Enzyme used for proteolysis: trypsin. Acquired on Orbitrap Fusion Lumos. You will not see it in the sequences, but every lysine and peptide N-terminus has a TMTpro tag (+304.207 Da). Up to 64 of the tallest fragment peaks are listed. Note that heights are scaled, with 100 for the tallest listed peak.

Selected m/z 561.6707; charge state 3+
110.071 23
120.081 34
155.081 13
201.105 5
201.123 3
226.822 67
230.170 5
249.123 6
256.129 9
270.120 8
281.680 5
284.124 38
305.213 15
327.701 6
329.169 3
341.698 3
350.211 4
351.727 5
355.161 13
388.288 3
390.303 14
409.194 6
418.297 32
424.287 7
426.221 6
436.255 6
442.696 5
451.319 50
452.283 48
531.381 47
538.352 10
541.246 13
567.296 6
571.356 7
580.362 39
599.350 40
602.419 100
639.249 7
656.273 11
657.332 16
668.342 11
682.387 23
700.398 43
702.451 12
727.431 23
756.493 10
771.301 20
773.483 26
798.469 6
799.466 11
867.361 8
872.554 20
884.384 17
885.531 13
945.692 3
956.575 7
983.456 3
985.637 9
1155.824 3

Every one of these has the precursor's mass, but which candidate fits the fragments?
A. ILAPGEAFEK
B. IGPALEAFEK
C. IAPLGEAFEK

Choose A, ILAPGEAFEK.

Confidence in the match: high, 99%
Peak assignments: 120.081 (immonium F), 281.680 (y2-H2O++), 284.124 (internal-PGE), 305.213 (cleaved tag), 355.161 (internal-APGE), 390.303 (a1+), 418.297 (b1+), 451.319 (y1+), 531.381 (b2+), 580.362 (y2+), 602.419 (b3+), 727.431 (y3+), 756.493 (b5+), 798.469 (y4+), 885.531 (b6+), 956.575 (b7+)